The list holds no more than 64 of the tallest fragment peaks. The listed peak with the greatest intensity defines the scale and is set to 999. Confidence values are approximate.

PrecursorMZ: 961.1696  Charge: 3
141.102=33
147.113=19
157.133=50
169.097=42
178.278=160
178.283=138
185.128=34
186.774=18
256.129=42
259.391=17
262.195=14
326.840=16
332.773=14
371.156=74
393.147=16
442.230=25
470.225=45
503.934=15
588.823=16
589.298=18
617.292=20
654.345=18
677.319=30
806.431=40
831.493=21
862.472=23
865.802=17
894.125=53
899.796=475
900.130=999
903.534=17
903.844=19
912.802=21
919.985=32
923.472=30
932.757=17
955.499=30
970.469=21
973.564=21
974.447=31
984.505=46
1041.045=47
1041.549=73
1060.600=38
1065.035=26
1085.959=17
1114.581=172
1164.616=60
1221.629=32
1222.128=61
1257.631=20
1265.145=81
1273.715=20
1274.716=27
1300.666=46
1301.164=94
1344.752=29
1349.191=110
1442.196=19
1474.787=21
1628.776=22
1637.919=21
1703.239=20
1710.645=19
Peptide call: LAPASDVFIEDLHEAGGVSAALNELSKK
Certainty: 99%
Formula: C127H205N33O43
Error: +0.0 ppm
Explained intensity: 73%
Cleavages seen: 16 of 27
Protein: Dihydroxy-acid dehydratase (ilvD, P51785)
Order not shown by the fragments: D6-V7, L12-E14, G16-V18, L22-K27
Assigned peaks: [(147.113, "y1"), (831.493, "y7"), (973.564, "y9"), (1060.600, "y10"), (1273.715, "y13"), (1344.752, "y14"), (862.472, "y17^2+"), (919.985, "y18^2+"), (984.505, "y19^2+"), (1041.045, "y20^2+"), (1114.581, "y21^2+"), (1221.629, "y23^2+"), (1265.145, "y24^2+"), (1300.666, "y25^2+"), (1349.191, "y26^2+"), (899.796, "y26^3+"), (923.472, "y27^3+"), (185.128, "b2"), (654.345, "b7"), (157.133, "a2"), (955.499, "precursor-NH3^3+"), (256.129, "int PAS"), (371.156, "int PASD"), (470.225, "int PASDV"), (617.292, "int PASDVF"), (900.130, "y26^3+ isotope"), (1041.549, "y20^2+ isotope"), (1222.128, "y23^2+ isotope"), (1274.716, "y13 isotope"), (1301.164, "y25^2+ isotope")]

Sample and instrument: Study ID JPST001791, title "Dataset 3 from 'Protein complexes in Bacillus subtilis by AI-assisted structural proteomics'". The analysed material came from Bacillus subtilis subsp. subtilis str. 168. The sample: strain: 168; material: cells, soluble proteome; treatment: in-cell crosslinking with DSSO; extract: crosslinked peptides enriched by cation exchange and size exclusion chromatography. Protease: trypsin. Acquired on Orbitrap Fusion Lumos.